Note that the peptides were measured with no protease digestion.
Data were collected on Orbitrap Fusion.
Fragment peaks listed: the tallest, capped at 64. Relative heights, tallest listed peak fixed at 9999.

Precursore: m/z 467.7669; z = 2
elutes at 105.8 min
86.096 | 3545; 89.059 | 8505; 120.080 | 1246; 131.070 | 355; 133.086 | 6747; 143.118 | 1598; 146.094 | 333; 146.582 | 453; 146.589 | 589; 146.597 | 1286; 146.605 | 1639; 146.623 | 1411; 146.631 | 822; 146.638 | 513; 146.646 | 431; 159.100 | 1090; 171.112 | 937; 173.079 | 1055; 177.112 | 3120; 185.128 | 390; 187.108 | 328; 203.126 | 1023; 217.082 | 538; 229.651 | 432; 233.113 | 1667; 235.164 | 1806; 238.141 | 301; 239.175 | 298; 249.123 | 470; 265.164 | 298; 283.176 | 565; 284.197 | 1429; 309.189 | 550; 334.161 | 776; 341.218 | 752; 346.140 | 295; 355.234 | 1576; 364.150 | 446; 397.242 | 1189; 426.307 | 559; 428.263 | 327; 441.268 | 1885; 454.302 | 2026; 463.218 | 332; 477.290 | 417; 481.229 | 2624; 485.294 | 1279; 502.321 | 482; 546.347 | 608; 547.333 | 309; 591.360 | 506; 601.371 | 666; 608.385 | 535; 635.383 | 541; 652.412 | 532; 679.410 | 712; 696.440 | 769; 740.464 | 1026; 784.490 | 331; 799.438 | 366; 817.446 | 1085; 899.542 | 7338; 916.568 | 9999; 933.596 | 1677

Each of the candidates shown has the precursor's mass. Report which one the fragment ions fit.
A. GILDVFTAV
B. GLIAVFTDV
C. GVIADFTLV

Option B, GLIAVFTDV.

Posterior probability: 99%
Labelled peaks: Imm-L/I 86.096, Imm-F 120.080, a2 143.118, b2 171.112, y2 233.113, b3 284.197, y3 334.161, int. FTD-H2O 346.140, b4 355.234, int. FTD 364.150, a5 426.307, b5 454.302, y4-H2O 463.218, y4 481.229, b6 601.371, b8-H2O 799.438, b8 817.446